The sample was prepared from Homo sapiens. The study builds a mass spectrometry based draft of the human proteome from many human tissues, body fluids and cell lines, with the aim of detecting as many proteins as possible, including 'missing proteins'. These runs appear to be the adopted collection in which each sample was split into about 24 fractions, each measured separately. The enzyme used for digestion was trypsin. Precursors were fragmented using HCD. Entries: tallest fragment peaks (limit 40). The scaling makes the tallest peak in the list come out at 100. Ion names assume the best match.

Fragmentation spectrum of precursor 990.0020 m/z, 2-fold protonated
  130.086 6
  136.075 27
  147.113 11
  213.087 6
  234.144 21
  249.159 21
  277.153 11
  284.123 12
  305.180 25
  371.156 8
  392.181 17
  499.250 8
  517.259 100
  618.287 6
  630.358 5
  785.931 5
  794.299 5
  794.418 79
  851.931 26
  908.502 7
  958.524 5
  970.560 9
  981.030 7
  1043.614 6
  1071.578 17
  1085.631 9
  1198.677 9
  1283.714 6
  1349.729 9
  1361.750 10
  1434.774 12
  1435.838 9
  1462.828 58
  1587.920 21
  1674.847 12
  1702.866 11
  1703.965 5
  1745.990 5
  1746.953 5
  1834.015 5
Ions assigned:
- y(1) +K, 147.11
- y(2) +S, 234.14
- y(3) +A, 305.18
- y(5) +PD, 517.26
- y(6) +I, 630.36
- y(9) +RIA, 970.56
- y(11) +ID, 1198.68
- y(12) +Y, 1361.75
- y(14)²⁺ +PE, 794.42
- y(15) +D, 1702.87
- y(15)²⁺, 851.93
- b(2) +YL, 277.15
- b(3) +D, 392.18
- b(5) +PE, 618.29
- b(14), 1674.85
- y(1)-NH3, 130.09
- y(5)-H2O, 499.25
- a(2), 249.16
- internal DP, 213.09
- internal PDA, 284.12
- internal PDAS, 371.16
- Imm-Y, 136.08
Best hit: YLDPEYIDRIAIPDASK
Posterior probability: 99%
Could also be: n/a
Elemental formula: C90H139N21O29 | Theoretical neutral mass: 1978.0048 Da | Error: -7.7 ppm | Explained intensity: 69% | Cleavages seen: 10 of 16 | Organism: Homo sapiens | Neutral mass: 1977.989 Da